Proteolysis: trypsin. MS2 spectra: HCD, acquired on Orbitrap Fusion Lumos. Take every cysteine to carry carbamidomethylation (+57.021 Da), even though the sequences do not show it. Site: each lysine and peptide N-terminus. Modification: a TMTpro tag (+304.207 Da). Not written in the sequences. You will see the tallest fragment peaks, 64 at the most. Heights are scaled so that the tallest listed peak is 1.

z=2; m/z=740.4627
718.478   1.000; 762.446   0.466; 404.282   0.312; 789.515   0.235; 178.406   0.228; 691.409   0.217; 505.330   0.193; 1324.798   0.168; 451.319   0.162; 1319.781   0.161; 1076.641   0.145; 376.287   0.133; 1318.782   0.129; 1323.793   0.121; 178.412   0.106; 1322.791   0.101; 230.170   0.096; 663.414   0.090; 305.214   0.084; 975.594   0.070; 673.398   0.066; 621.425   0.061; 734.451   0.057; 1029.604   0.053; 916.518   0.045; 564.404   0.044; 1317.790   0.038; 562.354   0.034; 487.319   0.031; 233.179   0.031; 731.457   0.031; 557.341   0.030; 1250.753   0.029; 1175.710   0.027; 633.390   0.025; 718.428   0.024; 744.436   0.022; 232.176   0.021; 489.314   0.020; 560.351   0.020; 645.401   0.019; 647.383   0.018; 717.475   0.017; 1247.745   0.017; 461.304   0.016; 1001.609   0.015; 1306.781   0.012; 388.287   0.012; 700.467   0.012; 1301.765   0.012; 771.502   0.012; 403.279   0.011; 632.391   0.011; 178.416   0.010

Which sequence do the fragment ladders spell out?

The uncharged mass of the precursor at m/z 740.4627 (2+) is 1478.911 Da.

The y series goes from the C-terminus, and its starting value is water plus a proton (19.018):
y1 451.319: +432.301 = K(+304.21)
y2 564.404: +113.085 = L/I
y3 621.425: +57.021 = G
y4 718.478: +97.053 = P
y5 789.515: +71.037 = A
y6 975.594: +186.079 = W
y7 1076.641: +101.047 = T
Final y -> MH+: 403.28 = V with the terminal +304.21

Starting from a proton (1.007), the b series reads from the N-terminus:
b1 404.282: +403.275 = V with the terminal +304.21
b2 505.330: +101.048 = T
b3 691.409: +186.079 = W
b4 762.446: +71.037 = A
b6 916.518: +154.072 = a gap (could be G + P, in either order)
b7 1029.604: +113.086 = L/I
Final b -> MH+ less water: 432.30 = K(+304.21)

This spectrum was matched to VTWAPGLK, which has a computed mass of 1478.911 Da. Note that the steps do not separate L from I.

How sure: 0.99
Marked peaks: 305.214 is intact tag | 376.287 is a1 | 404.282 is b1 | 451.319 is y1 | 487.319 is b2-H2O | 505.330 is b2 | 564.404 is y2 | 621.425 is y3 | 663.414 is a3 | 673.398 is b3-H2O | 691.409 is b3 | 700.467 is y4-H2O | 718.478 is y4 | 731.457 is parent-H2O^2 | 734.451 is a4 | 744.436 is b4-H2O | 762.446 is b4 | 789.515 is y5 | 916.518 is b6 | 975.594 is y6 | 1001.609 is a7 | 1029.604 is b7 | 1076.641 is y7